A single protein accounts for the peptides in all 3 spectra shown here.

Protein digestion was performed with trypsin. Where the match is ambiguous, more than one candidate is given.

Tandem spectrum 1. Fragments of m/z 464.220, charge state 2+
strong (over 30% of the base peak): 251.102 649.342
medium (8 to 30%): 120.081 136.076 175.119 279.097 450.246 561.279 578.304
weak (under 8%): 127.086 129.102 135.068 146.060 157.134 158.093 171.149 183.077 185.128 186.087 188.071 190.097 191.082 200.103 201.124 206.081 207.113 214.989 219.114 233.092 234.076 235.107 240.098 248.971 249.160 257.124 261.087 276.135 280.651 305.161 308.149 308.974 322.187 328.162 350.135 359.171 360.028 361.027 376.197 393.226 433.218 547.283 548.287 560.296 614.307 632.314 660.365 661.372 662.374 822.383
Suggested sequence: DYAQGAFR
Certainty: near certain
Identified fragments: a2+ 251.102, y6+ 649.342, y4+ 450.246, imm(Y) 136.076, y5+ 578.304, b2+ 279.097, y1+ 175.119, imm(F) 120.081, y5-NH3+ 561.279, y2-NH3+ 305.161, internal AQG 257.124, y6-NH3+ 632.314, y2+ 322.187, internal AQ 200.103, y1-NH3+ 158.093, y4-NH3+ 433.218, internal YA-CO 207.113, y3+ 393.226, b3+ 350.135, b2-H2O+ 261.087, y3-NH3+ 376.197, internal QG 186.087, internal AQGA 328.162, internal YA 235.107, internal AF 219.114, internal GAF 276.135

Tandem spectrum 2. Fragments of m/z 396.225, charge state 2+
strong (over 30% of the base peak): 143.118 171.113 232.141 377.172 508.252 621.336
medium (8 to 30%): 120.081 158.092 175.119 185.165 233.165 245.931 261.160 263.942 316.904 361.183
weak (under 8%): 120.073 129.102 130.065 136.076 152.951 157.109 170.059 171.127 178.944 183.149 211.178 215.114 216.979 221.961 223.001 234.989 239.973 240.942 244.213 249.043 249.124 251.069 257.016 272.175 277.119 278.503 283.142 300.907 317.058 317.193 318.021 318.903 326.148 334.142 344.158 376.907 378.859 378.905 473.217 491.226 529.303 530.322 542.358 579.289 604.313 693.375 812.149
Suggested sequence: AVLFEGR
Certainty: very likely
Identified fragments: a2+ 143.118, y5+ 621.336, y4+ 508.252, y2+ 232.141, b2+ 171.113, y3+ 361.183, internal LF-CO 233.165, imm(F) 120.081, y1+ 175.119, y1-NH3+ 158.092, internal LF 261.160, y2-NH3+ 215.114, internal FE-CO 249.124, y3-NH3+ 344.158, internal FE 277.119, y4-NH3+ 491.226, y5-NH3+ 604.313, internal FEG 334.142, y1-H2O+ 157.109

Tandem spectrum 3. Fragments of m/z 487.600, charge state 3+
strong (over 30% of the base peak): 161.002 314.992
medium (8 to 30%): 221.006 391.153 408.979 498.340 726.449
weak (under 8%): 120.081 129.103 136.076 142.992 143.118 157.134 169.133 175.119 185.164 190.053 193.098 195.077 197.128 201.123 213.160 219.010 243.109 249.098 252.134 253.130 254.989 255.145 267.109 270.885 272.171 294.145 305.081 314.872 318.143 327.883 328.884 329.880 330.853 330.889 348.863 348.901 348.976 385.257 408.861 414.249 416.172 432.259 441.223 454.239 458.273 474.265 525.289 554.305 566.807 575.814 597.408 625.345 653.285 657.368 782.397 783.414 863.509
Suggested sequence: NPVTGEHEVLLPR
Certainty: near certain
Identified fragments: y6+ 726.449, y4+ 498.340, y5+ 597.408, y2+ 272.171, y1+ 175.119, y10++ 575.814, y2-NH3+ 255.145, y9++ 525.289, y7++ 432.259, y3+ 385.257, y7+ 863.509, b3-NH3+ 294.145, y11++ 625.345, y10-H2O++ 566.807, b2-NH3+ 195.077

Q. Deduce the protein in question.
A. ubiquitinyl hydrolase 1 (PTSG_09392, F2UMH7, Salpingoeca rosetta).